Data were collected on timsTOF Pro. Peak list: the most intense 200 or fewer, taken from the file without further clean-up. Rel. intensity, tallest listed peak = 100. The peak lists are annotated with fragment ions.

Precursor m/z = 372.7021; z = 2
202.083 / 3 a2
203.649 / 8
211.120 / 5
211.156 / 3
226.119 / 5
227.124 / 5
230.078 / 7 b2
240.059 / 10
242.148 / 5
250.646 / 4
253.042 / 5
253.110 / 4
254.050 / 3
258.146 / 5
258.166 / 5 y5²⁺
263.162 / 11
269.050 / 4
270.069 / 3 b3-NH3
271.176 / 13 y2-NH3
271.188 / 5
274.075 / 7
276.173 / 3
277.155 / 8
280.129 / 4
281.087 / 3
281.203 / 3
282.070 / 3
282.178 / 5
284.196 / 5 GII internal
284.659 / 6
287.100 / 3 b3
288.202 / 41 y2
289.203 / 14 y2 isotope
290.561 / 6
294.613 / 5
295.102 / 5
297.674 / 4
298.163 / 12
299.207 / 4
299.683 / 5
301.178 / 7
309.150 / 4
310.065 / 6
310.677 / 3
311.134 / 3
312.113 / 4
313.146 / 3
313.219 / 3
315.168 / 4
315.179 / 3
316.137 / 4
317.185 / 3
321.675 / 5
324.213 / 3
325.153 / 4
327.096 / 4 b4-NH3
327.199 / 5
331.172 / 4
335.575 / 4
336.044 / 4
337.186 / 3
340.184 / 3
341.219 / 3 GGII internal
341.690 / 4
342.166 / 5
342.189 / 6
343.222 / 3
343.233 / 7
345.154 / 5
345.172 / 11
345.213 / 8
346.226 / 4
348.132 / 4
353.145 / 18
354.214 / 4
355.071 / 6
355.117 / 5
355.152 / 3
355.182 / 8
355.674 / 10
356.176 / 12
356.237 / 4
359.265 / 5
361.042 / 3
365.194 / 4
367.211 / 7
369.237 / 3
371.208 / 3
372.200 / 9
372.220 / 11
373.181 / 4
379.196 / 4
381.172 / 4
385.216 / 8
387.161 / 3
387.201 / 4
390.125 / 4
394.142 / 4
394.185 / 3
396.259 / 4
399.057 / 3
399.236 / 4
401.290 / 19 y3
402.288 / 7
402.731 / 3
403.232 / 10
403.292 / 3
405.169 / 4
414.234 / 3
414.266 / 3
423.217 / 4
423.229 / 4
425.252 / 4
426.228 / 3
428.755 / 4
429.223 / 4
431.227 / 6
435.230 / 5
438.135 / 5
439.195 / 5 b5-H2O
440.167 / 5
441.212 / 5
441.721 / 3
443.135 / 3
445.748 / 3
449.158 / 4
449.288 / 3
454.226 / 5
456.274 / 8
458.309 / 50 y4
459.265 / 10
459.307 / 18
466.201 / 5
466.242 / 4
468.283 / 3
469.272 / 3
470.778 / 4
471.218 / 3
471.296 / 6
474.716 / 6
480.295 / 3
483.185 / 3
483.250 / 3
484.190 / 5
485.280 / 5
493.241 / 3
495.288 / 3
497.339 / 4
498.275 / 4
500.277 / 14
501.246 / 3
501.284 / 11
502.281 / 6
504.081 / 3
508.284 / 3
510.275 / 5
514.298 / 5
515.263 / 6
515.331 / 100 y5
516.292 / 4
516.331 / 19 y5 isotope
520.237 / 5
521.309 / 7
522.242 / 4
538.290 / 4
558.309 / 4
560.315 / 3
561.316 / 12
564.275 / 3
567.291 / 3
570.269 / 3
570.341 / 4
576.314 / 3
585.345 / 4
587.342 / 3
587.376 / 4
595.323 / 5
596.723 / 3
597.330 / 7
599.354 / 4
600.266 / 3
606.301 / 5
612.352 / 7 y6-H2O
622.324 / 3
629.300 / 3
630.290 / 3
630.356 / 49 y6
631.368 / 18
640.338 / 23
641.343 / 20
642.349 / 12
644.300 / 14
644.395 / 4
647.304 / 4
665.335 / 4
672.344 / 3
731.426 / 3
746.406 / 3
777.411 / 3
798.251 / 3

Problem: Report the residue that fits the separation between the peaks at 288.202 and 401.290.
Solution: The match is leucine or isoleucine (L/I): gap 113.088, residue mass 113.084.

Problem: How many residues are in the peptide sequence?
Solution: 7 residues.

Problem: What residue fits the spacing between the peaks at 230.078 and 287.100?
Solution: Taking the difference yields 57.022, in agreement with glycine (G), residue mass 57.021.

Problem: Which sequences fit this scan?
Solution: NDGGIIR (confidence 0.99)